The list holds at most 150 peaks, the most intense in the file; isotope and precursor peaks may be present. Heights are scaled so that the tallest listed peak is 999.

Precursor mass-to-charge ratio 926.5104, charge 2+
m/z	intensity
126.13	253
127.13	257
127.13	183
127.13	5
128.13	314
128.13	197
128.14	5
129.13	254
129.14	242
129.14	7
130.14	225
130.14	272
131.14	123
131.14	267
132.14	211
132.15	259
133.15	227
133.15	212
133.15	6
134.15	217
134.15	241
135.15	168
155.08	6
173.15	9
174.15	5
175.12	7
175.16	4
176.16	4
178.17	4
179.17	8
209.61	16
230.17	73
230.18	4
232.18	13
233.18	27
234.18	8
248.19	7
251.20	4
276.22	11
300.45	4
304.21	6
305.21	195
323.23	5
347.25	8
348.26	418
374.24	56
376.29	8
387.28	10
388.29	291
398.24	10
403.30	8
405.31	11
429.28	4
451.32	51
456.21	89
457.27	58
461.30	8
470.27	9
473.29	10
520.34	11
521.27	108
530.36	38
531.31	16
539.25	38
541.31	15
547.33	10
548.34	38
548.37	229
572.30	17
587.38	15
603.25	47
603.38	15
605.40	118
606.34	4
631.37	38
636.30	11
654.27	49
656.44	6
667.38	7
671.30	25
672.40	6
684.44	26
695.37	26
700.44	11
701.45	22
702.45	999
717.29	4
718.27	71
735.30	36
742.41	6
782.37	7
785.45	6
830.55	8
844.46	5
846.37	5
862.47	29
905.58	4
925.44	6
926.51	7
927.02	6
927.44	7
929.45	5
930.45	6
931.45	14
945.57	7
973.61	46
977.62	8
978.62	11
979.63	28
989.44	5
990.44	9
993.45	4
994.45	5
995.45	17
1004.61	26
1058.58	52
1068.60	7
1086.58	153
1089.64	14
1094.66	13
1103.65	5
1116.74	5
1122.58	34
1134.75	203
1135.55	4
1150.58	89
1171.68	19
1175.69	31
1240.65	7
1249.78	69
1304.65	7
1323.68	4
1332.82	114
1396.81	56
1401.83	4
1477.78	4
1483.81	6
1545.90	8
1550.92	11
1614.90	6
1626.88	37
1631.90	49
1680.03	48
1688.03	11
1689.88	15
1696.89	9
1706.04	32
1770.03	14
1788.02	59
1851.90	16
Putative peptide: (+304.21)-C(+47.98)M(+15.99)DK(+304.21)PGPK(+304.21) - 0.90
Calculated mass: 1851.0052 Da | Explained intensity: 76% | Cleavages seen: 7 of 7 | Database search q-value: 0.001 | From protein: Mitochondrial import inner membrane translocase subunit Tim8 A (TIMM8A, O60220) | Residues: 47-54 | Stretches of unproven order: none
Peak identities: tag reporter at 126.13; tag reporter at 127.13; tag reporter at 127.13; tag reporter at 127.13; tag reporter at 128.13; tag reporter at 128.13; tag reporter at 128.14; tag reporter at 129.13; tag reporter at 129.14; tag reporter at 129.14; tag reporter at 130.14; tag reporter at 130.14; tag reporter at 131.14; tag reporter at 131.14; tag reporter at 132.14; tag reporter at 132.15; tag reporter at 133.15; tag reporter at 133.15; tag reporter at 133.15; tag reporter at 134.15; tag reporter at 134.15; tag reporter at 135.15; internal PG at 155.08; whole tag at 305.21; y1 at 451.32; b1 at 456.21; internal DK(+304.21)-CO at 520.34; y2-H2O at 530.36; b2-CH4SO at 539.25; internal DK(+304.21) at 548.34; y2 at 548.37; y3-H2O at 587.38; b2 at 603.25; y3 at 605.40; b3-CH4SO at 654.27; y4-H2O at 684.44; internal M(+15.99)DK(+304.21) at 695.37; y4 at 702.45; b3 at 718.27; prec^2 at 926.51; prec^2 13C at 927.02; b4-CH4SO at 1086.58; a4 at 1122.58; y5 at 1134.75; b4 at 1150.58; b6-CH4SO at 1240.65; y6 at 1249.78; b6 at 1304.65; y7-CH4SO at 1332.82; y7 at 1396.81

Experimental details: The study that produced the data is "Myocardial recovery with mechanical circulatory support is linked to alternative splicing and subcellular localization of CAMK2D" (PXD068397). The sample was obtained from Homo sapiens. Protease for the digest: trypsin. Measurements were performed with Q Exactive HF-X as the instrument. Where isotope peaks gave a fragment's charge, it was converted to its singly charged m/z.